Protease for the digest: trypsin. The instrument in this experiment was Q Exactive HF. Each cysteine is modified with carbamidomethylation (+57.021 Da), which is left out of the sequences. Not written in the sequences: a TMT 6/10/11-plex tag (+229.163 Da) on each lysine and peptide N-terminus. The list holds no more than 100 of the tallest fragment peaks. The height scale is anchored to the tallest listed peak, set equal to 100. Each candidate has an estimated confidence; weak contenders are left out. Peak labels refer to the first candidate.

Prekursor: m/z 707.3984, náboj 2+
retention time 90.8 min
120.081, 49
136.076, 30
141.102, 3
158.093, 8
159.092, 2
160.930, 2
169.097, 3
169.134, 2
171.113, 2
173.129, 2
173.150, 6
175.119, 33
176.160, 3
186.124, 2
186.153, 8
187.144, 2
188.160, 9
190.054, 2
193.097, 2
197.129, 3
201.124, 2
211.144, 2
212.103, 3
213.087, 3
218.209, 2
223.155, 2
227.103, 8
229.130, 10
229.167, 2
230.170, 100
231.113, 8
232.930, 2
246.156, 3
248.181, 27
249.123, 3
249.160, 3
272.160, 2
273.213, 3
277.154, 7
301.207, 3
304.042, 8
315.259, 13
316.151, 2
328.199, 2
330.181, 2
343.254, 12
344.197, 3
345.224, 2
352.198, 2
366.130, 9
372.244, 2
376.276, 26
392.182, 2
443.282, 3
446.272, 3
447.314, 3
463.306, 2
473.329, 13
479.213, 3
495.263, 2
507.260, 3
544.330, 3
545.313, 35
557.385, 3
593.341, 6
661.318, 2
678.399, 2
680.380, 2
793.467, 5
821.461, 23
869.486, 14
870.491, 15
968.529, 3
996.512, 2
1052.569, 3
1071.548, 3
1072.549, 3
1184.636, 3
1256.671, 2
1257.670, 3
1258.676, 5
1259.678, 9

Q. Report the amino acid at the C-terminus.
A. Arginine (R)

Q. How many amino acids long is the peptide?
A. Number of residues: 10.

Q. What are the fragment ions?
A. 175.119: y1, 246.156: y2, 345.224: y3, 446.272: y4, 593.341: y5, 869.486: y7, 1071.548: y9, 343.254: b1, 545.313: b3, 821.461: b5, 968.529: b6, 158.093: y1-NH3, 229.130: y2-NH3, 328.199: y3-NH3, 315.259: a1, 793.467: a5, 272.160: internal-TVA, 366.130: internal-SDY, 392.182: internal-DYL, 479.213: internal-SDYL, 120.081: Imm-F, 136.076: Imm-Y, 230.170: whole tag, 870.491: y7 13C, 1072.549: y9 13C

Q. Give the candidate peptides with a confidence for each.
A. LSDYLFTVAR (almost certain, 99%)

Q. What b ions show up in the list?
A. b1, b3, b5 and b6.